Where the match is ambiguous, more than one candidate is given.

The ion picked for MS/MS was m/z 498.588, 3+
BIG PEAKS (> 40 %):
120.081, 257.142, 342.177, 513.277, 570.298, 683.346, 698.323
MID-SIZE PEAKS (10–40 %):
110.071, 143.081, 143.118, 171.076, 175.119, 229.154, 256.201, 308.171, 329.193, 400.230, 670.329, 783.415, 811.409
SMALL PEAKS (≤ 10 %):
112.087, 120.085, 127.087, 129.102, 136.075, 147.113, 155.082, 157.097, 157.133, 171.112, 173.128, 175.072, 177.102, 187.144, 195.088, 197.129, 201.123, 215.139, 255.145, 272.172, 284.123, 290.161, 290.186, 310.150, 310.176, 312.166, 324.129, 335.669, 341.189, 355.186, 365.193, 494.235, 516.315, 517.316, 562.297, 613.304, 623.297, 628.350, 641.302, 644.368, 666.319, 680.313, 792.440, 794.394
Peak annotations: 175.119 = y1 +R, 272.172 = y2 +P, 329.193 = y3 +G, 400.230 = y4 +A, 513.277 = y5 +P(+15.99), 257.142 = y5(2+), 570.298 = y6 +G, 683.346 = y7 +P(+15.99), 342.177 = y7(2+), 171.112 = b2 +GL, 308.171 = b3 +H, 365.193 = b4 +G, 494.235 = b5 +E, 641.302 = b6 +F, 698.323 = b7 +G, 811.409 = b8 +L, 255.145 = y2-17, 312.166 = y3-17, 666.319 = y7-17, 290.161 = b3-18, 623.297 = b6-18, 680.313 = b7-18, 143.118 = a2, 613.304 = a6, 670.329 = a7, 783.415 = a8, 127.087 = GP-28 internal, 143.081 = P(+15.99)G-28 internal, 155.082 = GP internal, 171.076 = P(+15.99)G internal, 195.088 = HG internal, 284.123 = P(+15.99)GP(+15.99) internal, 324.129 = HGE internal, 110.071 = Imm-H, 112.087 = Imm-R-17, 120.081 = Imm-F
Top hit: GLHGEFGLP(+15.99)GP(+15.99)AGPR
Confidence in the match: 0.90
Also possible: none close
Molecular formula: C66H100N20O20 | Explained intensity: 80% | Cleavages seen: 13 of 14 | Neutral mass: 1492.742 Da | Residues the ladder does not order: G1-L2

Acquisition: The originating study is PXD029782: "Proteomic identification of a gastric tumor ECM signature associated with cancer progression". Sample species: Homo sapiens. The study characterizes the extracellular matrix proteome of human gastric mucosa to find ECM remodeling linked to gastric cancer. Tissue from nine gastric adenocarcinoma patients (tumor, normal mucosa about 1 cm away and normal mucosa about 5 cm away) was decellularized and analysed by label-free quantitative proteomics. Conditions of this sample: material: normal distant gastric mucosa ECM (decellularized); clinical group: gastric adenocarcinoma patient. Proteins were digested with trypsin. The peptide ions were fragmented by HCD; the mass spectrometer was Q Exactive.